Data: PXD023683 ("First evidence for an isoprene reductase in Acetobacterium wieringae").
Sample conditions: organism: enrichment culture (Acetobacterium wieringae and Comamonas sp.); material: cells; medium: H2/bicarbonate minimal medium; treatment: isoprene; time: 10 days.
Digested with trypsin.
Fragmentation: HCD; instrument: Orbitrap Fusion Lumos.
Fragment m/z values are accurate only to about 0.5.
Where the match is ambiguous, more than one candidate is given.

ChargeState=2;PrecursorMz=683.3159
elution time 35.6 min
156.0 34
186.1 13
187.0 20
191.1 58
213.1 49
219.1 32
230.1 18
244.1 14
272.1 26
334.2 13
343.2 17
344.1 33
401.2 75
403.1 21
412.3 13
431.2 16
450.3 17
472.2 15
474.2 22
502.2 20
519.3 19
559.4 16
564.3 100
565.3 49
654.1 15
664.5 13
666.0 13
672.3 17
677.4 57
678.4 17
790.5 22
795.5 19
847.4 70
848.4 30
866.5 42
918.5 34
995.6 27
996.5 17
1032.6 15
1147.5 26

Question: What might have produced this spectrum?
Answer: AFDNAGLIYGMGH [99%]

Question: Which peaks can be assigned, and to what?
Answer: 564.3 is y5, 401.2 is y4, 847.4 is y8, 191.1 is a2, 677.4 is y6, 565.3 is y5 isotope, 213.1 is y2, 156.0 is y1, 918.5 is y9, 344.1 is y3, 219.1 is b2, 848.4 is y8 isotope, 1147.5 is y11, 790.5 is y7, 502.2 is b5-NH3, 519.3 is b5, 678.4 is y6 isotope, 672.3 is b7-NH3, 431.2 is b4-NH3, 1032.6 is y10, 334.2 is b3

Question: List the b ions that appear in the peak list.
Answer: b2, b3 and b5.

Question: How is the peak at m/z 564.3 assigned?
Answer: You are looking at y5 at m/z 564.3, which corresponds to the last 5 residues (YGMGH), charge 1+.